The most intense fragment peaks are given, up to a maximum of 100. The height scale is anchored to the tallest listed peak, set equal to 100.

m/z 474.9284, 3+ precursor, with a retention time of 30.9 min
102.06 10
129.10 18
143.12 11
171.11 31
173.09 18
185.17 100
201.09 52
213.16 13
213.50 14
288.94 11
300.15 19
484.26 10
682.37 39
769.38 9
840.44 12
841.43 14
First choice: LVAEVAASPTTHAR 90%
PTMs: none; Theoretical neutral mass: 1421.7627 Da; Precursor mass error: +0.5 ppm; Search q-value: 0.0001; Order not fixed by the main ion series: L1-V2, A3-A6, A7-S8, P9-R14
Annotation:
102.06 imm. E
143.12 int VA-CO
171.11 int VA
173.09 int AE-CO
185.17 a2
201.09 int AE
213.16 b2
682.37 y6
840.44 y8

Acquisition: Organism(s): Microbacterium sp. LEw-1055. The sample: strain: Viu22. Proteins were proteolysed with trypsin. Instrument = Q Exactive HF.